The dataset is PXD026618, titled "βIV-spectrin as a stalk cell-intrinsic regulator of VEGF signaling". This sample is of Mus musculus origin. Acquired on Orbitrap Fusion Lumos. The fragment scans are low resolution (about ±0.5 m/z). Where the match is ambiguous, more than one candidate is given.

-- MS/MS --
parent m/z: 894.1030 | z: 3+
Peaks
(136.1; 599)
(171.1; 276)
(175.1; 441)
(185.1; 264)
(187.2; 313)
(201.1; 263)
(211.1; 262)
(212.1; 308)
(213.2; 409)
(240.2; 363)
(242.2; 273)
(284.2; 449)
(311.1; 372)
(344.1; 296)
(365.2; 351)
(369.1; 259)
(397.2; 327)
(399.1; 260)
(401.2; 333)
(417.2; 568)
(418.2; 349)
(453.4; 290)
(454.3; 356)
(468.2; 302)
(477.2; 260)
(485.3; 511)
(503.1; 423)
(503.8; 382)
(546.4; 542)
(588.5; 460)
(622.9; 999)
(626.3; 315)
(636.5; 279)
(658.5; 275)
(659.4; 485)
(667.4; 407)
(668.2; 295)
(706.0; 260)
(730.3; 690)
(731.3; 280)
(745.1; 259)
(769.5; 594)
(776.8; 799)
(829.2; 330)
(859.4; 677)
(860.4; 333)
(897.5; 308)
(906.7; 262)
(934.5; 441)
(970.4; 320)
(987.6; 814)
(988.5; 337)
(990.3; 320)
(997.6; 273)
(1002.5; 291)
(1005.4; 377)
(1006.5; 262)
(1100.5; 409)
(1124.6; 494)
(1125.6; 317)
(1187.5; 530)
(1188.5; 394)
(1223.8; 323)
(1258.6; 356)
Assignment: PSVLGSM[Oxidation]M[Oxidation]VASTSAAASLQEALENAGR, 99%
Theoretical neutral mass: 2679.2844 Da
Explained intensity: 40%
Cleavages seen: 15 of 26
Protein match: Nuclear pore complex protein Nup155 (Nup155, Q99P88)
Location: 2-28
Protein's organism: Mus musculus
Neutral mass: 2679.287 Da
Interpreted peaks: [(175.1, "y1"), (185.1, "b2"), (284.2, "b3"), (369.1, "a4"), (397.2, "b4"), (399.1, "y4-H2O"), (417.2, "y4"), (454.3, "b5"), (659.4, "y6"), (667.4, "b14-H2O^2+"), (730.3, "y7"), (731.3, "y7 isotope"), (859.4, "y8"), (860.4, "y8 isotope"), (934.5, "b9"), (987.6, "y9"), (988.5, "y9 isotope"), (1002.5, "b21-H2O^2+"), (1005.4, "b10"), (1006.5, "b10 isotope"), (1100.5, "y10"), (1187.5, "y11"), (1188.5, "y11 isotope"), (1258.6, "y12")]